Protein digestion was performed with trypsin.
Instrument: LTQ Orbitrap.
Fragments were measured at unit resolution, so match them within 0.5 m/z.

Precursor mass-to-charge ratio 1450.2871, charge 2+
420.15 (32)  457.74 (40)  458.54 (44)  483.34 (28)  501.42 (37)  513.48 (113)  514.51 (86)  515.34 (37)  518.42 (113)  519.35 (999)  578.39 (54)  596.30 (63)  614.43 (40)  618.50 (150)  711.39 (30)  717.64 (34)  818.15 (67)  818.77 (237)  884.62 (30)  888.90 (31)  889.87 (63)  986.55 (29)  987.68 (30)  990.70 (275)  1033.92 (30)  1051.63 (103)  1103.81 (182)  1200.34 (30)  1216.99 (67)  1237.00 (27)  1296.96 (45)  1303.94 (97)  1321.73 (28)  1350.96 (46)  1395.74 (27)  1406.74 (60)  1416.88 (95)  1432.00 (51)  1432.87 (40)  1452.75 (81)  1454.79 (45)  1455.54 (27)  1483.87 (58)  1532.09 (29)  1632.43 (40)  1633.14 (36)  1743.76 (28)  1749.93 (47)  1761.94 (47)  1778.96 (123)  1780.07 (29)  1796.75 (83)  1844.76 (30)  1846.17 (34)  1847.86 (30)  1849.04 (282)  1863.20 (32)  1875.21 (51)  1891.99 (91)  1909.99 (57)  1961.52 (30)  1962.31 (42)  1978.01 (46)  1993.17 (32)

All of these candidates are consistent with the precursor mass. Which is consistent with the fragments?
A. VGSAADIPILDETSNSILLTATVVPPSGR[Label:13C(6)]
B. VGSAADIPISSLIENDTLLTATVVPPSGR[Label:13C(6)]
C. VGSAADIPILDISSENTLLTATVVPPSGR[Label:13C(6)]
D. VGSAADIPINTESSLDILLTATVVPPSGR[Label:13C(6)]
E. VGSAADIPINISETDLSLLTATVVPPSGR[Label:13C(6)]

E

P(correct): 99%
Fragment ions: 519.35 y5; 618.50 y6; 717.64 y7; 818.77 y8; 889.87 y9; 990.70 y10; 1103.81 y11; 1216.99 y12; 1303.94 y13; 1416.88 y14; 1532.09 y15; 1633.14 y16; 1849.04 y18; 1962.31 y19; 1200.34 y23++; 614.43 b7; 711.39 b8; 1051.63 b11; 1483.87 b15; 1909.99 b19; 483.34 b6-H2O; 596.30 b7-H2O; 1350.96 b14-H2O; 1778.96 b18-H2O; 1891.99 b19-H2O; 1993.17 b20-H2O